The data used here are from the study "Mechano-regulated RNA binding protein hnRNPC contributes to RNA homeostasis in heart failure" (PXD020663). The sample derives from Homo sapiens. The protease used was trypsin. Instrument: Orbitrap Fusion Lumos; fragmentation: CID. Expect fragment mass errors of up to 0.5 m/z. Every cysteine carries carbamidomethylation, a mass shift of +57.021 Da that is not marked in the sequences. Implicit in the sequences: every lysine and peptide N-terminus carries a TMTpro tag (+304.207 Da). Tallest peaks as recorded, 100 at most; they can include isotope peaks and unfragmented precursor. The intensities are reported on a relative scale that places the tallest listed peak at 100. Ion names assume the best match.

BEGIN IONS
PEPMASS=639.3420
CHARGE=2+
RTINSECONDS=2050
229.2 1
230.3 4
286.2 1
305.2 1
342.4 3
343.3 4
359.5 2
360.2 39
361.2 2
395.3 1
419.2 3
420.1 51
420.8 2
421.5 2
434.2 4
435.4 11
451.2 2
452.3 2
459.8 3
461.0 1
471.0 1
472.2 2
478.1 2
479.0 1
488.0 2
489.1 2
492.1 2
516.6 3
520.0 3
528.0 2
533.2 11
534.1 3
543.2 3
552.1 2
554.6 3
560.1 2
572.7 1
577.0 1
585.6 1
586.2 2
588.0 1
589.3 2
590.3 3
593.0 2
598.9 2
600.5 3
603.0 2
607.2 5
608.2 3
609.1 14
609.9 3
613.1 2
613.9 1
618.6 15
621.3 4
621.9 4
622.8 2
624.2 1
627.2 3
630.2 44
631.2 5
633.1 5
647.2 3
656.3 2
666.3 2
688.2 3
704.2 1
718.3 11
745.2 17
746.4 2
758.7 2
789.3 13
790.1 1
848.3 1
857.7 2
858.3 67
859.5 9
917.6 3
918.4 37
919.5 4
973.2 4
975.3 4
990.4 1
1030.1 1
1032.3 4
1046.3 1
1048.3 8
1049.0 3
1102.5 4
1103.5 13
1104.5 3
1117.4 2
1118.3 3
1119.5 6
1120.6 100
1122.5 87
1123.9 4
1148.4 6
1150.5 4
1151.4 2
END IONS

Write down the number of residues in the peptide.
11 residues.

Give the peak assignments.
* 360.2 = y4
* 489.1 = y5 +E
* 560.1 = y6 +A
* 688.2 = y8 +GA
* 745.2 = y9 +G
* 858.3 = y10 +L
* 420.1 = b1 +D
* 533.2 = b2 +L
* 590.3 = b3 +G
* 647.2 = b4 +G
* 718.3 = b5 +A
* 789.3 = b6 +A
* 918.4 = b7 +E
* 975.3 = b8 +G
* 1103.5 = b10 +GA
* 472.2 = y5-17
* 543.2 = y6-17
* 630.2 = parent-18(2+)
* 361.2 = y4 M+1
* 534.1 = b2 M+1
* 746.4 = y9 M+1
* 790.1 = b6 M+1
* 859.5 = y10 M+1
* 919.5 = b7 M+1
* 1104.5 = b10 M+1

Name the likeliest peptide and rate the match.
DLGGAAEGGAR
P(correct): 0.99